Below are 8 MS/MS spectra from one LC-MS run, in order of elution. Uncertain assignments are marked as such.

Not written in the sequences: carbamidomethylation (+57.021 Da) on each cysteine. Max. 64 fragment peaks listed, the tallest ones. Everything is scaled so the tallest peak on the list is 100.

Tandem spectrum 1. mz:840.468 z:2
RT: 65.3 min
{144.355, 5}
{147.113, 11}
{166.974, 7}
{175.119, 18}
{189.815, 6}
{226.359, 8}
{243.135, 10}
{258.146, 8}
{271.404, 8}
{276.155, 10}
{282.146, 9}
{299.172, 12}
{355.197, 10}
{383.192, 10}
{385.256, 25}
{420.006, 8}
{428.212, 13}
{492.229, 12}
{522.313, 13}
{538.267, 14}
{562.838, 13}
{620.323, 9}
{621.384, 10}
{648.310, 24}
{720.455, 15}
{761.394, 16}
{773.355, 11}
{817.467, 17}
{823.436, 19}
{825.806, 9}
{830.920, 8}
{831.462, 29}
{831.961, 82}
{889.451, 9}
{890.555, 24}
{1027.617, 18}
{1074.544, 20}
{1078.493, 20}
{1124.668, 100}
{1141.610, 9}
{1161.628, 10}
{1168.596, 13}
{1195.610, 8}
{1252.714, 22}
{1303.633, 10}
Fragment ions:
- 175.12: y1 +R
- 385.26: y3 +PL
- 522.31: y4 +H
- 621.38: y5 +V
- 720.46: y6 +V
- 890.56: y8 +GL
- 1027.62: y9 +H
- 1124.67: y10 +P
- 562.84: y10^2
- 1252.71: y11 +Q
- 299.17: b3 +QGL
- 428.21: b4 +E
- 282.15: b3-NH3
- 538.27: b5-H2O
- 773.36: b7-NH3
- 1141.61: b11-NH3
- 831.46: p-H2O^2
- 831.96: p-NH3^2
- 243.14: int. LE
Possible sequences:
- QGLEQPHGLVVHPLR [0.99]
Calculated monoisotopic mass: 1678.9267 Da; Bond coverage: 10 of 14

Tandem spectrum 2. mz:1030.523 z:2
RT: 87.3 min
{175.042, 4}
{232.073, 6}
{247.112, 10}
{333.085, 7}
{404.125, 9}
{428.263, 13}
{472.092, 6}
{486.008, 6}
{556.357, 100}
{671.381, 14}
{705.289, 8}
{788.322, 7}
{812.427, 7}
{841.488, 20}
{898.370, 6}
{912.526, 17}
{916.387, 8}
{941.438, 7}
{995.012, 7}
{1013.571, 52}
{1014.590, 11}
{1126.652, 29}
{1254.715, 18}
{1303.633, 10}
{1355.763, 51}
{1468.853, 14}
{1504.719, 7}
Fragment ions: -
Possible sequences: no confident match

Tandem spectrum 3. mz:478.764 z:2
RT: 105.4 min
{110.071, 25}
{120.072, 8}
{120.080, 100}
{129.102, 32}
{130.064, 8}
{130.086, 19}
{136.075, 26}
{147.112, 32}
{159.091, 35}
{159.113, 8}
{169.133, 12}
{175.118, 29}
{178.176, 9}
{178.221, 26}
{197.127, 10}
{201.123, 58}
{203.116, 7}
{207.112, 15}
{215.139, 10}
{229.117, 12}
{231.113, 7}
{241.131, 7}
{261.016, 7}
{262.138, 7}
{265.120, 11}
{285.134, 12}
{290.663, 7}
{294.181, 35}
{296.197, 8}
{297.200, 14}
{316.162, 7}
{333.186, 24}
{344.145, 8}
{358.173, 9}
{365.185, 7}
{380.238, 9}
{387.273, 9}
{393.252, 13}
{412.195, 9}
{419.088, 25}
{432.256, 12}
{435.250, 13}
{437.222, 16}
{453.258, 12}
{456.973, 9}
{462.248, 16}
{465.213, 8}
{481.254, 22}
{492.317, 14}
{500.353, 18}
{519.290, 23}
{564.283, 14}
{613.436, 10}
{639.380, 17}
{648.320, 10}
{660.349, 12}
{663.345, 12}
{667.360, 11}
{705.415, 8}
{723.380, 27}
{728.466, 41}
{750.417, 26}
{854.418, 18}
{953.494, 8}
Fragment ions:
- 147.11: y1 +K
- 294.18: y2 +F
- 393.25: y3 +V
- 492.32: y4 +V
- 639.38: y5 +F
- 435.25: y7^2 +FT[Dehydrated]
- 465.21: b4
- 564.28: b5 +V
- 663.35: b6 +V
- 129.10: y1-H2O
- 130.09: y1-NH3
- 207.11: a2
- 120.08: imm F
Possible sequences:
- SFT[Dehydrated]FVVFK [0.50]
- S[Dehydrated]FTFVVFK [0.40]
Too few site-determining ions to place the modification firmly.

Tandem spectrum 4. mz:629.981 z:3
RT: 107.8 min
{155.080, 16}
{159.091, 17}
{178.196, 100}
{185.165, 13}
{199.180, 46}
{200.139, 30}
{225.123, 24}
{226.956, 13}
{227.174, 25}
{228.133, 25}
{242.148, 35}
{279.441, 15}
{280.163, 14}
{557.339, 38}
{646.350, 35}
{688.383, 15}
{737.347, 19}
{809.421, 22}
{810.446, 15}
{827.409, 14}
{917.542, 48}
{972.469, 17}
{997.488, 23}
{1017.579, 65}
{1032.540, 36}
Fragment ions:
- 280.16: y5^2
- 646.35: y6 +S
- 809.42: y7 +Y
- 972.47: y8 +Y
- 228.13: b2 +NL
- 200.14: a2
Possible sequences:
- NLLQMTDVYYSPTSVR selected as M+1 [0.90]
Calculated monoisotopic mass: 1885.9244 Da; Bond coverage: 5 of 15

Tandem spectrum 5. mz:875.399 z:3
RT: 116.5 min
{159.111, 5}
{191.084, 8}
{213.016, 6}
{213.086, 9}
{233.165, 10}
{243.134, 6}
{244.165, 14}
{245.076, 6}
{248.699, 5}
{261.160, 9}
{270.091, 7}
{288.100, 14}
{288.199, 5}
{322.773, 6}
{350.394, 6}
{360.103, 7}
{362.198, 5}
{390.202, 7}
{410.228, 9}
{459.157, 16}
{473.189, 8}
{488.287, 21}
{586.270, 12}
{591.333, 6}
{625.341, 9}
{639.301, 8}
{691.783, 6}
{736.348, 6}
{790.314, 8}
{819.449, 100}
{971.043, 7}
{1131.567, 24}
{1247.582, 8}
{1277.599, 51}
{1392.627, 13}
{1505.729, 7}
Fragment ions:
- 244.17: y2 +PK
- 488.29: y4 +PF
- 625.34: y5 +H
- 819.45: y7 +PP
- 410.23: y7^2
- 1277.60: y11
- 639.30: y11^2
- 1392.63: y12 +D
- 1505.73: y13 +L
- 288.10: b3-H2O
- 191.08: a2
- 213.09: int. DP
- 243.13: int. EL
- 245.08: int. DE
- 360.10: int. DDE
- 459.16: int. DPDM
- 473.19: int. ELDD
Possible sequences:
- MSSVELDDELLDPDMDPPHPFPK [0.90]
Calculated monoisotopic mass: 2623.1822 Da; Bond coverage: 7 of 22

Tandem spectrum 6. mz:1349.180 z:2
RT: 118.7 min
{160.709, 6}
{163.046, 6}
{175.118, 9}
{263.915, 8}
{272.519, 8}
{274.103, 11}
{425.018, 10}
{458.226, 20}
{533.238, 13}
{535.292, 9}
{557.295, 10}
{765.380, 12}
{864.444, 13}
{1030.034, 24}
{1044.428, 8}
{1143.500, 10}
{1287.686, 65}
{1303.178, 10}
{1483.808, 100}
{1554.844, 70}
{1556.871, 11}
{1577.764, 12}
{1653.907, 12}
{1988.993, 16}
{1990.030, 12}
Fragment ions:
- 175.12: y1 +R
- 535.29: y5
- 765.38: y7 +ET
- 864.44: y8 +V
- 1287.69: y12
- 1483.81: y14 +PV
- 1554.84: y15 +A
- 1653.91: y16 +V
- 274.10: b3 +SDA
- 458.23: b5 +LA
- 557.30: b6 +V
- 1044.43: b10
- 1143.50: b11 +V
Possible sequences:
- SDALAVEDDQVAPVPLNVVETSSSVR [0.90]
Calculated monoisotopic mass: 2696.3505 Da; Bond coverage: 11 of 25

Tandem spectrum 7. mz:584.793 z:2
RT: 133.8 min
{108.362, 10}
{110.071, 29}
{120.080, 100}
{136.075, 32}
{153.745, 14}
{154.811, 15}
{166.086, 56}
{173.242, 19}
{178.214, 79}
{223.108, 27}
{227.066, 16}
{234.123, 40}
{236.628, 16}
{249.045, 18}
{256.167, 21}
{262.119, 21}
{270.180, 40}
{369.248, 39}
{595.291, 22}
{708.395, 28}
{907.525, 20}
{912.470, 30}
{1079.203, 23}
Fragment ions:
- 166.09: y1 +F
- 223.11: y2 +G
- 270.18: b3 +IGV
- 369.25: b4 +V
- 256.17: int. GVV
- 120.08: imm F
Possible sequences:
- IGVVVGNCFGF [0.90]
Calculated monoisotopic mass: 1167.5747 Da; Bond coverage: 4 of 10

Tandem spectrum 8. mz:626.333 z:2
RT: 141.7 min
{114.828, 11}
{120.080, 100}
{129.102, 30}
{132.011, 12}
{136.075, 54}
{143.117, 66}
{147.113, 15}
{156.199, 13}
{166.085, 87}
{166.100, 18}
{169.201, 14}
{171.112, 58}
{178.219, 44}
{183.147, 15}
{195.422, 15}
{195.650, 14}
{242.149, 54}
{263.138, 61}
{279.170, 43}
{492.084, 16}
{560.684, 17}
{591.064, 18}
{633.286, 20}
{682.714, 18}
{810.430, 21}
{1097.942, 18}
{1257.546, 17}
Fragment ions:
- 166.09: y1 +F
- 279.17: y2 +L
- 171.11: b2 +GI
- 242.15: b3 +A
- 810.43: b9
- 143.12: a2
- 120.08: imm F
- 136.08: imm Y
Possible sequences:
- GIAVDPTVGYLF [0.85]
Calculated monoisotopic mass: 1250.6547 Da; Bond coverage: 5 of 11

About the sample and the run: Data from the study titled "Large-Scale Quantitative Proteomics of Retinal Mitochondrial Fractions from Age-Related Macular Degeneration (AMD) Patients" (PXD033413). The analysed material came from Homo sapiens. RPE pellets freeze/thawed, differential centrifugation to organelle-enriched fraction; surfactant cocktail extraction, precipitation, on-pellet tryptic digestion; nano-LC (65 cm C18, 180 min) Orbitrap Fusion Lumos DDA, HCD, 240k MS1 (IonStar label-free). The sample was digested using trypsin. Instrument of acquisition: Orbitrap Fusion Lumos.